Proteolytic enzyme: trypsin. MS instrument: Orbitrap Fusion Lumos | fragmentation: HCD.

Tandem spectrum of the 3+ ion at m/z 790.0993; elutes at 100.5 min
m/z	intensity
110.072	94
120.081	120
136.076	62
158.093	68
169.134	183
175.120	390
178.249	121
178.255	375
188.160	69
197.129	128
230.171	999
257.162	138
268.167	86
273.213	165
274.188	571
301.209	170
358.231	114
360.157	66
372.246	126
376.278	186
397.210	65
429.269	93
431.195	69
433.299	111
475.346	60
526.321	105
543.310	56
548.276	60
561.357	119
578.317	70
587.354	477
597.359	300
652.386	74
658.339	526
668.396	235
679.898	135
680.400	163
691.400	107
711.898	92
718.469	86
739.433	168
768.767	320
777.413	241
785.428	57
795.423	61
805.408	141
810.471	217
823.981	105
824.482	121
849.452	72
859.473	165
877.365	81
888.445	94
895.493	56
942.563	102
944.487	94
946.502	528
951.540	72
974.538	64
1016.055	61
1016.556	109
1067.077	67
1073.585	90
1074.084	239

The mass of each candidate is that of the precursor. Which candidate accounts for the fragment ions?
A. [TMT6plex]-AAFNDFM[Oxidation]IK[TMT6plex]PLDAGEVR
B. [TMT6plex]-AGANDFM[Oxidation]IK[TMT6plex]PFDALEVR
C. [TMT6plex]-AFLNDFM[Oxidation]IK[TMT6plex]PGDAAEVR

B, which is [TMT6plex]-AGANDFM[Oxidation]IK[TMT6plex]PFDALEVR.

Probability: 99%
Fragment ions:
175.120 → y1
274.188 → y2
587.354 → y5
849.452 → y7
946.502 → y8
652.386 → y9^2+
301.209 → b1
358.231 → b2
429.269 → b3
543.310 → b4
658.339 → b5
805.408 → b6
711.898 → b9^2+
158.093 → y1-NH3
257.162 → y2-NH3
888.445 → b7-CH4SO
273.213 → a1
777.413 → a6
768.767 → prec-CH4SO^3+
360.157 → internal PFD
431.195 → internal PFDA
120.081 → immonium F
230.171 → cleaved tag